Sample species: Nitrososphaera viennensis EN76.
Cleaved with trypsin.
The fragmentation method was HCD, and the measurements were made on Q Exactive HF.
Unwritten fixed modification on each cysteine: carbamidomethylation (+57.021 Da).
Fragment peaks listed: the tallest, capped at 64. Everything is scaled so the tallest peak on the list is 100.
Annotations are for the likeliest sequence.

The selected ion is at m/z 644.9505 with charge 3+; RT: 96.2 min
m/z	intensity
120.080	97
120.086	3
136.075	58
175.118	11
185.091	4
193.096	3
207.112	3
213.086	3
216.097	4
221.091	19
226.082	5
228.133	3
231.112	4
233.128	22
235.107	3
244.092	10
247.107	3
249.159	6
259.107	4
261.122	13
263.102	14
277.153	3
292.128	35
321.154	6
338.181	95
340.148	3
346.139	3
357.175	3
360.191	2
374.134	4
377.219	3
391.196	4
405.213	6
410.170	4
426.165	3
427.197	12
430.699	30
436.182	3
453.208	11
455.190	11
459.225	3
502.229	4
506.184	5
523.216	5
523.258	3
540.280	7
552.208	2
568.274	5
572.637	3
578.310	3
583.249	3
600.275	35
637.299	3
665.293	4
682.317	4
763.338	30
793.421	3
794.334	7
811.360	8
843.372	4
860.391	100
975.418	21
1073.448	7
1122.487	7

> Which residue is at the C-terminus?
The residue is arginine (R).

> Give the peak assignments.
860.391 = y6+, 120.080 = imm. F, 338.181 = y2+, 136.075 = imm. Y, 292.128 = b3+, 600.275 = y4+, 430.699 = y6++, 763.338 = y5+, 233.128 = int PY-CO, 975.418 = y7+, 221.091 = b2+, 263.102 = int FD, 261.122 = int PY, 427.197 = a4+, 175.118 = y1+, 453.208 = y3+, 455.190 = b4+, 244.092 = int NE, 811.360 = b7+, 794.334 = b7-NH3+, 540.280 = a5+, 1073.448 = b9+, 1122.487 = y8+, 405.213 = int GAYL, 249.159 = int YL-CO, 321.154 = y2-NH3+, 523.216 = int FDPY, 568.274 = b5+, 506.184 = int NEFD, 226.082 = int NE-H2O, 843.372 = y6-NH3+, 391.196 = int YLN, 682.317 = b6+, 665.293 = b6-NH3+, 216.097 = int NE-CO, 185.091 = int DP-CO, 357.175 = int LNE, 213.086 = int DP, 436.182 = y3-NH3+, 207.112 = int AY-CO, 235.107 = int AY, 426.165 = int YFD, 277.153 = int YL, 228.133 = int LN, 193.096 = a2+, 583.249 = y4-NH3+

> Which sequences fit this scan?
* YGAYLNEFDPYFDYR: almost certain

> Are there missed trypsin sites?
It has none.

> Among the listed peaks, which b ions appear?
b2, b3, b4, b5, b6, b7 and b9.

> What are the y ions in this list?
y1, y2, y3, y4, y5, y6, y7 and y8.

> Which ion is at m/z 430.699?
m/z 430.699: y6++, the last 6 residues (PYFDYR), charge 2+.